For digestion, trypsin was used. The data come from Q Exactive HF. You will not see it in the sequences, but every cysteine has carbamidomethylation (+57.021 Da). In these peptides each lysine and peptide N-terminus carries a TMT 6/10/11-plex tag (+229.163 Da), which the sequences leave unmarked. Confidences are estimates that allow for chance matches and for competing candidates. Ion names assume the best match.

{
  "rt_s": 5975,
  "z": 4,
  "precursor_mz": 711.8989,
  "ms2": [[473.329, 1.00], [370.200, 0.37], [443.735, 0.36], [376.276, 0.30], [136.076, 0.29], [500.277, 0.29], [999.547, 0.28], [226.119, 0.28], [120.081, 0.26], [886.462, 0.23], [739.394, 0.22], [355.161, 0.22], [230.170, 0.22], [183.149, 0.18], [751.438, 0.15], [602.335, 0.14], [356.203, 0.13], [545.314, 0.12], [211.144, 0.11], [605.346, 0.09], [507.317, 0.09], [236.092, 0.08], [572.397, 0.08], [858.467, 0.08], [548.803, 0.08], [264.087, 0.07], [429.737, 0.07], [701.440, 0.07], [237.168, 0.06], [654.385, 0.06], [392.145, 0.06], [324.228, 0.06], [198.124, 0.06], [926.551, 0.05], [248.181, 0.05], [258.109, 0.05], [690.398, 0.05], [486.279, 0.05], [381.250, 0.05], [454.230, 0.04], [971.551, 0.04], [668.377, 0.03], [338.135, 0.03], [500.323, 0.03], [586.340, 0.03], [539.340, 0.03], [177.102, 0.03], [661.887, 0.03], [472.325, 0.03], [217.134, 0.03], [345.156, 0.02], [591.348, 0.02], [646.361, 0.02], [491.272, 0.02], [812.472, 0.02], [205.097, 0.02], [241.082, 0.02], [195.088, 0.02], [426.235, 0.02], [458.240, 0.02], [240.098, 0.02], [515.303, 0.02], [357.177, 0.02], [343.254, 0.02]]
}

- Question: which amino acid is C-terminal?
  K (lysine).

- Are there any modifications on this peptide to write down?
  Modifications to report: none.

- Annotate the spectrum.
  473.33 y2, 370.20 b5++, 443.74 b6++, 376.28 y1, 136.08 imm(Y), 500.28 b7++, 999.55 b7, 226.12 PQ internal, 120.08 imm(F), 886.46 b6, 739.39 b5, 355.16 PQE internal, 230.17 whole tag, 183.15 IP-CO internal, 602.34 b4, 545.31 b3, 211.14 IP internal, 605.35 b9++, 572.40 y3, 858.47 a6, 548.80 b8++, 701.44 y4, 237.17 y2++, 324.23 IPI internal, 198.12 PQ-CO internal, 926.55 y6, 258.11 QE internal, 690.40 b11++, 381.25 PILG internal, 454.23 PQEV internal, 971.55 y16-NH3++, 177.10 GF-CO internal, 661.89 b10++, 491.27 b7-H2O++, 812.47 y5-NH3, 205.10 GF internal, 195.09 GH internal, 240.10 QE-H2O internal, 357.18 QEV internal, 343.25 b1

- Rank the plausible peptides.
  - LSDGHFIPILGFGTYAPQEVPK (prob. 99%)

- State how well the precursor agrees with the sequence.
  The m/z calculates to 711.8980, so the error is +1.3 ppm.

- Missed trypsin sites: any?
  Missed cleavages: none.

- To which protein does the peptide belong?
  Estradiol 17 beta-dehydrogenase 5 (Akr1c6, P70694), residues 10 to 31.

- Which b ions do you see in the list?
  b1, b3, b4, b5, b6, b7, b8, b9, b10 and b11.